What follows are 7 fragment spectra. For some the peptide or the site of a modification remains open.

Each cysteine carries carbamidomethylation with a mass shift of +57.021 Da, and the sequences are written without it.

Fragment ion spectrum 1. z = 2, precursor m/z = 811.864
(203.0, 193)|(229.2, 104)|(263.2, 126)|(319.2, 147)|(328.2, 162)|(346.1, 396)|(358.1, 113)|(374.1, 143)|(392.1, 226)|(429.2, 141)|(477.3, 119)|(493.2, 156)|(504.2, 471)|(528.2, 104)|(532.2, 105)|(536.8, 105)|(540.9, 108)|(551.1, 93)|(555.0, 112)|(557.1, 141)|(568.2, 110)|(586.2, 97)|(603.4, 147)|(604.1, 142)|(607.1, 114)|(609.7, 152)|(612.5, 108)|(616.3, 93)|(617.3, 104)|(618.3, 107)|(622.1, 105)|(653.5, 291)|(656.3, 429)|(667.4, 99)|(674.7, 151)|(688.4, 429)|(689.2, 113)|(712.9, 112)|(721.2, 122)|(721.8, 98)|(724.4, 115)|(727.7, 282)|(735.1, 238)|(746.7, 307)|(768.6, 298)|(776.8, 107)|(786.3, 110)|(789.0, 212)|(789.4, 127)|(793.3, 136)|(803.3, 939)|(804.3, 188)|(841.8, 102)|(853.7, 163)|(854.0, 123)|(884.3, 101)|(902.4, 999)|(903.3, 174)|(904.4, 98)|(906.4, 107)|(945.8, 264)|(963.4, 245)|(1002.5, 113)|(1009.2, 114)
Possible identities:
* TEDM[+15.9949]EVVN[+0.9840]AIGQGDK	high
Modified residues: oxidation on M4 and deamidation on N8 | Monoisotopic mass: 1621.7141 Da | Cleavages seen: 9 of 14 | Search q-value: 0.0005 | Species: Trichodesmium erythraeum
Fragment annotation:
(203.0, 193) a2|(229.2, 104) ?|(263.2, 126) ?|(319.2, 147) y3|(328.2, 162) b3-H2O|(346.1, 396) b3|(358.1, 113) ?|(374.1, 143) ?|(392.1, 226) ?|(429.2, 141) y4-H2O|(477.3, 119) ?|(493.2, 156) b4|(504.2, 471) y5|(528.2, 104) ?|(532.2, 105) ?|(536.8, 105) ?|(540.9, 108) ?|(551.1, 93) ?|(555.0, 112) ?|(557.1, 141) ?|(568.2, 110) ?|(586.2, 97) ?|(603.4, 147) ?|(604.1, 142) b5-H2O|(607.1, 114) ?|(609.7, 152) ?|(612.5, 108) ?|(616.3, 93) ?|(617.3, 104) y6|(618.3, 107) ?|(622.1, 105) b5|(653.5, 291) ?|(656.3, 429) ?|(667.4, 99) ?|(674.7, 151) ?|(688.4, 429) y7|(689.2, 113) y7 isotope|(712.9, 112) ?|(721.2, 122) b6|(721.8, 98) ?|(724.4, 115) ?|(727.7, 282) ?|(735.1, 238) ?|(746.7, 307) ?|(768.6, 298) ?|(776.8, 107) ?|(786.3, 110) y8-NH3|(789.0, 212) ?|(789.4, 127) ?|(793.3, 136) ?|(803.3, 939) y8|(804.3, 188) y8 isotope|(841.8, 102) ?|(853.7, 163) ?|(854.0, 123) ?|(884.3, 101) ?|(902.4, 999) y9|(903.3, 174) y9 isotope|(904.4, 98) ?|(906.4, 107) ?|(945.8, 264) ?|(963.4, 245) ?|(1002.5, 113) ?|(1009.2, 114) ?

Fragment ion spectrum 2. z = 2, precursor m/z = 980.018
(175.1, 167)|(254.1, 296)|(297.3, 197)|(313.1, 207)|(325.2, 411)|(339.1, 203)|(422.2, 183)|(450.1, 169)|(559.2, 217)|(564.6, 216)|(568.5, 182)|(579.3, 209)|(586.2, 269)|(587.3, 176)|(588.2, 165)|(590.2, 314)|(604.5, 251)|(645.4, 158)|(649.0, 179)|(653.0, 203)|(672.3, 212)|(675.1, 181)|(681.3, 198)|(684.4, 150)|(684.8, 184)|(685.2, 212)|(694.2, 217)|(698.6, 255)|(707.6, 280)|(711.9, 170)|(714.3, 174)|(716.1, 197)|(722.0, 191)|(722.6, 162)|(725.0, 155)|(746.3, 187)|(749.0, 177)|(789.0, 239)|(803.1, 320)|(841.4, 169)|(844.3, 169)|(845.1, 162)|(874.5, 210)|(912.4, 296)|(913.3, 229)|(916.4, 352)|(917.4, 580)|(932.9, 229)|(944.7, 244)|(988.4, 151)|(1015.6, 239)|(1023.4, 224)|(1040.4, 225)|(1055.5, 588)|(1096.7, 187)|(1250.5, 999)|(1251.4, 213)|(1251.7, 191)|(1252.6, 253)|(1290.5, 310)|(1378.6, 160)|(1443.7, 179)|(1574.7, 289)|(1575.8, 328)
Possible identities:
* SSPIPVQPIQPTQPENAR	high
Modified residues: none | Monoisotopic mass: 1958.0221 Da | Cleavages seen: 8 of 17 | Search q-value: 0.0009 | Species: Trichodesmium erythraeum
Fragment annotation:
(175.1, 167) y1 or b2|(254.1, 296) b3-H2O|(297.3, 197) ?|(313.1, 207) ?|(325.2, 411) ?|(339.1, 203) ?|(422.2, 183) ?|(450.1, 169) ?|(559.2, 217) ?|(564.6, 216) ?|(568.5, 182) ?|(579.3, 209) ?|(586.2, 269) y5|(587.3, 176) ?|(588.2, 165) ?|(590.2, 314) ?|(604.5, 251) ?|(645.4, 158) ?|(649.0, 179) ?|(653.0, 203) ?|(672.3, 212) ?|(675.1, 181) ?|(681.3, 198) a7|(684.4, 150) ?|(684.8, 184) ?|(685.2, 212) ?|(694.2, 217) ?|(698.6, 255) ?|(707.6, 280) ?|(711.9, 170) ?|(714.3, 174) y6|(716.1, 197) ?|(722.0, 191) ?|(722.6, 162) ?|(725.0, 155) ?|(746.3, 187) ?|(749.0, 177) ?|(789.0, 239) ?|(803.1, 320) ?|(841.4, 169) ?|(844.3, 169) y15^2+|(845.1, 162) ?|(874.5, 210) ?|(912.4, 296) y8|(913.3, 229) ?|(916.4, 352) ?|(917.4, 580) ?|(932.9, 229) ?|(944.7, 244) ?|(988.4, 151) ?|(1015.6, 239) ?|(1023.4, 224) y9-NH3|(1040.4, 225) y9|(1055.5, 588) ?|(1096.7, 187) ?|(1250.5, 999) y11|(1251.4, 213) y11 isotope|(1251.7, 191) ?|(1252.6, 253) ?|(1290.5, 310) ?|(1378.6, 160) y12|(1443.7, 179) ?|(1574.7, 289) y14|(1575.8, 328) y14 isotope

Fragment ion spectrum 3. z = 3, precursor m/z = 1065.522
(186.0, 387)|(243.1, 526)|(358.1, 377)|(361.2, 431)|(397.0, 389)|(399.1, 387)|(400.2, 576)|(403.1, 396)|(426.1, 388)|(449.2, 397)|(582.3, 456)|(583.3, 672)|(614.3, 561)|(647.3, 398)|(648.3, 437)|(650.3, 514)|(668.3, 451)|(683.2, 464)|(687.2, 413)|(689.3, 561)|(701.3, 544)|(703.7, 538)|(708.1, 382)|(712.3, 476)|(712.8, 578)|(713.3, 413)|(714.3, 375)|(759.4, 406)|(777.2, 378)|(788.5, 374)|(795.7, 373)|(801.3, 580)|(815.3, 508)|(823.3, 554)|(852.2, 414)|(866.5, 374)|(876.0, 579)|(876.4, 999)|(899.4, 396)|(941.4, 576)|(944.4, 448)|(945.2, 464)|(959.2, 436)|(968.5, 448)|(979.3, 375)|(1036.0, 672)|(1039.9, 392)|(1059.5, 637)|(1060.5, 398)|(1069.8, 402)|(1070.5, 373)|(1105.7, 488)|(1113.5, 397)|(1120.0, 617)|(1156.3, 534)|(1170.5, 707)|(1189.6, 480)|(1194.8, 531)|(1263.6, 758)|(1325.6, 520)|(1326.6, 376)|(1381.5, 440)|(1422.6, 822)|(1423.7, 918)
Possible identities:
* NAGAQWLVLCDTN[+0.9840]GGTLPHEATQIVADVSR	low
* NAGAQWLVLCDTNGGTLPHEATQ[+0.9840]IVADVSR	very low
Fragment annotation (first sequence):
(186.0, 387) b2|(243.1, 526) b3|(358.1, 377) ?|(361.2, 431) y3|(397.0, 389) ?|(399.1, 387) ?|(400.2, 576) ?|(403.1, 396) ?|(426.1, 388) ?|(449.2, 397) ?|(582.3, 456) ?|(583.3, 672) ?|(614.3, 561) ?|(647.3, 398) ?|(648.3, 437) ?|(650.3, 514) ?|(668.3, 451) ?|(683.2, 464) ?|(687.2, 413) ?|(689.3, 561) ?|(701.3, 544) ?|(703.7, 538) ?|(708.1, 382) ?|(712.3, 476) ?|(712.8, 578) ?|(713.3, 413) ?|(714.3, 375) ?|(759.4, 406) y7|(777.2, 378) ?|(788.5, 374) ?|(795.7, 373) ?|(801.3, 580) ?|(815.3, 508) ?|(823.3, 554) ?|(852.2, 414) ?|(866.5, 374) ?|(876.0, 579) ?|(876.4, 999) y17^2+|(899.4, 396) ?|(941.4, 576) ?|(944.4, 448) ?|(945.2, 464) ?|(959.2, 436) ?|(968.5, 448) ?|(979.3, 375) ?|(1036.0, 672) ?|(1039.9, 392) ?|(1059.5, 637) y10|(1060.5, 398) y10 isotope|(1069.8, 402) ?|(1070.5, 373) ?|(1105.7, 488) ?|(1113.5, 397) b10|(1120.0, 617) ?|(1156.3, 534) ?|(1170.5, 707) ?|(1189.6, 480) ?|(1194.8, 531) ?|(1263.6, 758) ?|(1325.6, 520) y12|(1326.6, 376) y12 isotope|(1381.5, 440) ?|(1422.6, 822) y13|(1423.7, 918) y13 isotope

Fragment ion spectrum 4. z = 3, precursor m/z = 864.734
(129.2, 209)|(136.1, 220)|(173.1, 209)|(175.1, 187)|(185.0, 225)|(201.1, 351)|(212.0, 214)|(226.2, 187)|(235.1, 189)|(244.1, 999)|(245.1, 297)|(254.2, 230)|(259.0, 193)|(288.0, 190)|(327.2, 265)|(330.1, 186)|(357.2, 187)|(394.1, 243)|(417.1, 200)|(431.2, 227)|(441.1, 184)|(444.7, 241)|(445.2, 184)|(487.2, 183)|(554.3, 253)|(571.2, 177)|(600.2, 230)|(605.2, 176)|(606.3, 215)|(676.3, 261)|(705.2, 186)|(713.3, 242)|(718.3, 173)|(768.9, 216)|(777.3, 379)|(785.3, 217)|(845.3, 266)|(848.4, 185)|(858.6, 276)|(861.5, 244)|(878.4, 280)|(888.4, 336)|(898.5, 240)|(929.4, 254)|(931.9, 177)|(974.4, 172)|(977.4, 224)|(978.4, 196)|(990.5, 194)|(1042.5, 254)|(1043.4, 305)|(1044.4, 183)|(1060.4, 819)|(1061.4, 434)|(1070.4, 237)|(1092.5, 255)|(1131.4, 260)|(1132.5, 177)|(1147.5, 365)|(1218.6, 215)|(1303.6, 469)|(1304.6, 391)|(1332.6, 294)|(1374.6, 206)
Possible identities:
* ISAEEFYDDFAPNYDDVLKDPK at M+1	fairly high
Modified residues: none | Monoisotopic mass: 2590.1751 Da | Cleavages seen: 9 of 21 | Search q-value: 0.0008 | Species: Trichodesmium erythraeum
Fragment annotation:
(129.2, 209) ?|(136.1, 220) Imm-Y|(173.1, 209) a2|(175.1, 187) ?|(185.0, 225) ?|(201.1, 351) b2|(212.0, 214) ?|(226.2, 187) y2-H2O|(235.1, 189) ?|(244.1, 999) y2|(245.1, 297) ?|(254.2, 230) b3-H2O|(259.0, 193) ?|(288.0, 190) ?|(327.2, 265) ?|(330.1, 186) ?|(357.2, 187) ?|(394.1, 243) ?|(417.1, 200) ?|(431.2, 227) ?|(441.1, 184) ?|(444.7, 241) ?|(445.2, 184) ?|(487.2, 183) y4|(554.3, 253) ?|(571.2, 177) ?|(600.2, 230) y5|(605.2, 176) ?|(606.3, 215) ?|(676.3, 261) ?|(705.2, 186) ?|(713.3, 242) ?|(718.3, 173) ?|(768.9, 216) ?|(777.3, 379) ?|(785.3, 217) ?|(845.3, 266) ?|(848.4, 185) ?|(858.6, 276) p-H2O^3+|(861.5, 244) ?|(878.4, 280) ?|(888.4, 336) ?|(898.5, 240) ?|(929.4, 254) y8|(931.9, 177) ?|(974.4, 172) ?|(977.4, 224) ?|(978.4, 196) ?|(990.5, 194) ?|(1042.5, 254) ?|(1043.4, 305) ?|(1044.4, 183) ?|(1060.4, 819) ?|(1061.4, 434) ?|(1070.4, 237) b9|(1092.5, 255) y9|(1131.4, 260) ?|(1132.5, 177) ?|(1147.5, 365) ?|(1218.6, 215) ?|(1303.6, 469) y11|(1304.6, 391) y11 isotope|(1332.6, 294) ?|(1374.6, 206) y12

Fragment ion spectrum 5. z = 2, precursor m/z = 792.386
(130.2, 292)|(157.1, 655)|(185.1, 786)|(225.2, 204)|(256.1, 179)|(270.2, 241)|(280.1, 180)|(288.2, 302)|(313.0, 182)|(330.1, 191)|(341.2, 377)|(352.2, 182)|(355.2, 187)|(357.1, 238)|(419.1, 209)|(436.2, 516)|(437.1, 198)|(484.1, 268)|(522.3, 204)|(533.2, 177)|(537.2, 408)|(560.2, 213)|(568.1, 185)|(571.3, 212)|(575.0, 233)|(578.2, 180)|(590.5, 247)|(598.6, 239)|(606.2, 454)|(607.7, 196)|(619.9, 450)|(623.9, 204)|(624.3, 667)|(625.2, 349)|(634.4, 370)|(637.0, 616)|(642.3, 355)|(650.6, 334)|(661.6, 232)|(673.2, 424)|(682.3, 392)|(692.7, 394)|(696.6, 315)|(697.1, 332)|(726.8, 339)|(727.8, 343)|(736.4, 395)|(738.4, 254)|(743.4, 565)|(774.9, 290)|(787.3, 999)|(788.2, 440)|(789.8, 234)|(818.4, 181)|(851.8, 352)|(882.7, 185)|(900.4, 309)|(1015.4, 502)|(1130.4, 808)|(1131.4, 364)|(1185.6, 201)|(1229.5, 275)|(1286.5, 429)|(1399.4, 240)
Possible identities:
* IALGVDDIYSTCEK	high
Modified residues: only the fixed ones | Monoisotopic mass: 1582.7549 Da | Cleavages seen: 10 of 13 | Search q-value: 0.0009 | Species: Trichodesmium erythraeum
Fragment annotation:
(130.2, 292) ?|(157.1, 655) a2|(185.1, 786) b2|(225.2, 204) ?|(256.1, 179) ?|(270.2, 241) a3|(280.1, 180) b3-H2O|(288.2, 302) ?|(313.0, 182) ?|(330.1, 191) ?|(341.2, 377) ?|(352.2, 182) ?|(355.2, 187) b4|(357.1, 238) ?|(419.1, 209) y3-NH3|(436.2, 516) y3|(437.1, 198) y3 isotope|(484.1, 268) ?|(522.3, 204) ?|(533.2, 177) ?|(537.2, 408) y4|(560.2, 213) ?|(568.1, 185) ?|(571.3, 212) ?|(575.0, 233) ?|(578.2, 180) ?|(590.5, 247) ?|(598.6, 239) ?|(606.2, 454) ?|(607.7, 196) ?|(619.9, 450) ?|(623.9, 204) ?|(624.3, 667) y5|(625.2, 349) y5 isotope|(634.4, 370) ?|(637.0, 616) ?|(642.3, 355) ?|(650.6, 334) ?|(661.6, 232) ?|(673.2, 424) ?|(682.3, 392) ?|(692.7, 394) ?|(696.6, 315) ?|(697.1, 332) ?|(726.8, 339) ?|(727.8, 343) ?|(736.4, 395) ?|(738.4, 254) ?|(743.4, 565) ?|(774.9, 290) ?|(787.3, 999) y6|(788.2, 440) y6 isotope|(789.8, 234) ?|(818.4, 181) ?|(851.8, 352) ?|(882.7, 185) ?|(900.4, 309) y7|(1015.4, 502) y8|(1130.4, 808) y9|(1131.4, 364) y9 isotope|(1185.6, 201) ?|(1229.5, 275) y10|(1286.5, 429) y11|(1399.4, 240) ?

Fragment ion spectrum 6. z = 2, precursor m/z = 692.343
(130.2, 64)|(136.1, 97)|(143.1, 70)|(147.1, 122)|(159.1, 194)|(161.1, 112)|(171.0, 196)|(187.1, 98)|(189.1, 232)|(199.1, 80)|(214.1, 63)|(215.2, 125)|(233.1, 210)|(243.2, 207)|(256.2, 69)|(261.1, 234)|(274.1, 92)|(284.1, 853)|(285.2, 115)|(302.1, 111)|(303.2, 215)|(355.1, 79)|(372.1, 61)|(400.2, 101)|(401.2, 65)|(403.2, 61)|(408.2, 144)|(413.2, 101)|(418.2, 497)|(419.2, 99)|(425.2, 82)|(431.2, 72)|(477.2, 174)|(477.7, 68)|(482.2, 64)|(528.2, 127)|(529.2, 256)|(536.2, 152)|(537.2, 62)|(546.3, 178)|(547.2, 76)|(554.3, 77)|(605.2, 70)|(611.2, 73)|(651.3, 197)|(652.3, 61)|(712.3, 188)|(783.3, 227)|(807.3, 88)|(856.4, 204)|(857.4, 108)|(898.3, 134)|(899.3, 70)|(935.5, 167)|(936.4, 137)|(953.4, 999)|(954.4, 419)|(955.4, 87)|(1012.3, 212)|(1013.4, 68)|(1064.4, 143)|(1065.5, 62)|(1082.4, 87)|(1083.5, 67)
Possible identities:
* STLEPYFQN[+0.9840]GVK	high
Modified residues: deamidation on N9 | Monoisotopic mass: 1382.6718 Da | Cleavages seen: 8 of 11 | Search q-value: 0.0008 | Species: Trichodesmium erythraeum
Fragment annotation:
(130.2, 64) y1-NH3|(136.1, 97) Imm-Y|(143.1, 70) ?|(147.1, 122) y1|(159.1, 194) ?|(161.1, 112) a2|(171.0, 196) b2-H2O|(187.1, 98) ?|(189.1, 232) b2|(199.1, 80) ?|(214.1, 63) ?|(215.2, 125) ?|(233.1, 210) ?|(243.2, 207) ?|(256.2, 69) ?|(261.1, 234) ?|(274.1, 92) a3|(284.1, 853) b3-H2O|(285.2, 115) ?|(302.1, 111) b3|(303.2, 215) y3|(355.1, 79) ?|(372.1, 61) ?|(400.2, 101) y4-H2O|(401.2, 65) ?|(403.2, 61) a4|(408.2, 144) ?|(413.2, 101) b4-H2O|(418.2, 497) y4|(419.2, 99) y4 isotope|(425.2, 82) ?|(431.2, 72) b4|(477.2, 174) y8^2+|(477.7, 68) ?|(482.2, 64) ?|(528.2, 127) b5|(529.2, 256) y5-NH3|(536.2, 152) ?|(537.2, 62) ?|(546.3, 178) y5|(547.2, 76) y5 isotope|(554.3, 77) ?|(605.2, 70) ?|(611.2, 73) ?|(651.3, 197) ?|(652.3, 61) ?|(712.3, 188) ?|(783.3, 227) ?|(807.3, 88) ?|(856.4, 204) y7|(857.4, 108) y7 isotope|(898.3, 134) ?|(899.3, 70) ?|(935.5, 167) y8-H2O|(936.4, 137) ?|(953.4, 999) y8|(954.4, 419) y8 isotope|(955.4, 87) ?|(1012.3, 212) ?|(1013.4, 68) ?|(1064.4, 143) b9-NH3|(1065.5, 62) ?|(1082.4, 87) y9|(1083.5, 67) y9 isotope

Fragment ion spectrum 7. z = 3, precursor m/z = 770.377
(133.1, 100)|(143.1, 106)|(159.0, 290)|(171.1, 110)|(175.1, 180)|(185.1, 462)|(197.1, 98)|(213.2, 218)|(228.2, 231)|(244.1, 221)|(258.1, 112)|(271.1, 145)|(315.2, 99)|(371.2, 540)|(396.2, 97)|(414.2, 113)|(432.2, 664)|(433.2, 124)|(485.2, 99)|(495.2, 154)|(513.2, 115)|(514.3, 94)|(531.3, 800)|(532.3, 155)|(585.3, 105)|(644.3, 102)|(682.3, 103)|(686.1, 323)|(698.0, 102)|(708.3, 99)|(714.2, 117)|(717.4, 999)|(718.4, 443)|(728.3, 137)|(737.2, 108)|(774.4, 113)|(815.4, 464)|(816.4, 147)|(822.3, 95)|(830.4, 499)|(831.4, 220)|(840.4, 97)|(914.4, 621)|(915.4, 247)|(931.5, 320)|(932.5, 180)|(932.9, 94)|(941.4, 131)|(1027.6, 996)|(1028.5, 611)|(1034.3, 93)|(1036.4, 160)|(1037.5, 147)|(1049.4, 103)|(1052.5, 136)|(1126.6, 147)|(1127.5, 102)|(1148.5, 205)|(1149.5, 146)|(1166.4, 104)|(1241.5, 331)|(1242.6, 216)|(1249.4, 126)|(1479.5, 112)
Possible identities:
* VITNPNHDEDNETLWVGSLR	fairly high
Modified residues: none | Monoisotopic mass: 2308.1084 Da | Cleavages seen: 9 of 19 | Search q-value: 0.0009 | Species: Trichodesmium erythraeum
Fragment annotation:
(133.1, 100) ?|(143.1, 106) ?|(159.0, 290) Imm-W|(171.1, 110) ?|(175.1, 180) y1|(185.1, 462) a2|(197.1, 98) ?|(213.2, 218) b2|(228.2, 231) ?|(244.1, 221) ?|(258.1, 112) ?|(271.1, 145) ?|(315.2, 99) ?|(371.2, 540) ?|(396.2, 97) ?|(414.2, 113) y4-H2O|(432.2, 664) y4|(433.2, 124) y4 isotope|(485.2, 99) ?|(495.2, 154) ?|(513.2, 115) y5-H2O|(514.3, 94) ?|(531.3, 800) y5|(532.3, 155) y5 isotope|(585.3, 105) ?|(644.3, 102) ?|(682.3, 103) ?|(686.1, 323) ?|(698.0, 102) ?|(708.3, 99) ?|(714.2, 117) ?|(717.4, 999) y6|(718.4, 443) y6 isotope|(728.3, 137) ?|(737.2, 108) ?|(774.4, 113) ?|(815.4, 464) ?|(816.4, 147) ?|(822.3, 95) ?|(830.4, 499) y7|(831.4, 220) y7 isotope|(840.4, 97) ?|(914.4, 621) ?|(915.4, 247) ?|(931.5, 320) y8|(932.5, 180) y8 isotope|(932.9, 94) ?|(941.4, 131) y16^2+|(1027.6, 996) ?|(1028.5, 611) ?|(1034.3, 93) ?|(1036.4, 160) ?|(1037.5, 147) ?|(1049.4, 103) y18^2+|(1052.5, 136) ?|(1126.6, 147) ?|(1127.5, 102) ?|(1148.5, 205) ?|(1149.5, 146) ?|(1166.4, 104) ?|(1241.5, 331) ?|(1242.6, 216) ?|(1249.4, 126) b11|(1479.5, 112) b13

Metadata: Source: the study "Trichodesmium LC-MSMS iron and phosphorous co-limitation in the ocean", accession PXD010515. Source organism: Trichodesmium erythraeum IMS101. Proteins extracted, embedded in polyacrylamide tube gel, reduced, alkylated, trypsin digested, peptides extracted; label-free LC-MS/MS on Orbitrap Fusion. Conditions of this sample: strain: IMS101. Protein digestion was performed with trypsin. Instrument of acquisition: Orbitrap Fusion. Fragment masses are of low resolution, good to about 0.5 m/z.